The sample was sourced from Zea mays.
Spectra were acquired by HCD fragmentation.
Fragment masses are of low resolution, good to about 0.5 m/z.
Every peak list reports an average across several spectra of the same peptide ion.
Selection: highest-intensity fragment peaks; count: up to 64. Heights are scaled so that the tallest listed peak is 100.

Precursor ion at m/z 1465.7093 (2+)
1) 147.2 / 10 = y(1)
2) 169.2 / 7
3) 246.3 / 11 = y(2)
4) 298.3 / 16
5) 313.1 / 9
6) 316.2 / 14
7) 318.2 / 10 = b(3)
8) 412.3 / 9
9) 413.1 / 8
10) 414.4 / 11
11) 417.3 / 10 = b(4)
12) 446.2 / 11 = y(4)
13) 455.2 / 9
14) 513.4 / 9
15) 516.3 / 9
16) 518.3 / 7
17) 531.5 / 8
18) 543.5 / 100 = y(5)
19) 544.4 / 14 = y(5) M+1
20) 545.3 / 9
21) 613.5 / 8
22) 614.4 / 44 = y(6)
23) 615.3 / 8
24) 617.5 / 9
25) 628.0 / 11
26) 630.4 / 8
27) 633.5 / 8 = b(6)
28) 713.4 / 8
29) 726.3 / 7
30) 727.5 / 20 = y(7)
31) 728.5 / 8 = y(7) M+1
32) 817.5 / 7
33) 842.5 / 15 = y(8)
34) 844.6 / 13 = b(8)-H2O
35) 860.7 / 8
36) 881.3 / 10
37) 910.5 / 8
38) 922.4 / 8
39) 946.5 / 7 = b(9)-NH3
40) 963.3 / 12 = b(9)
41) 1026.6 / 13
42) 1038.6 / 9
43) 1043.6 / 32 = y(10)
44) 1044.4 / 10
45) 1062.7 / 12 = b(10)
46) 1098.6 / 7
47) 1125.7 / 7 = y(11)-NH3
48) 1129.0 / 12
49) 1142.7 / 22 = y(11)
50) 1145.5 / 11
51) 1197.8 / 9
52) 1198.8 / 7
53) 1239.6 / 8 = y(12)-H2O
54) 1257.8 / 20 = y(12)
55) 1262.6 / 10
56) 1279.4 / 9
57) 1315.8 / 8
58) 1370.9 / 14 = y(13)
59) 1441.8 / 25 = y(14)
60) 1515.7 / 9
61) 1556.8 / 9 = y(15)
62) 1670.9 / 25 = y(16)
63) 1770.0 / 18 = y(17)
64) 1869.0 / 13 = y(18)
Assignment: TTDVDTNDTVVVNDAIDVNSDLAPAQ(+0.98)VK - firm, 99%
Formula: C122H200N32O51; Share of listed intensity explained: 59%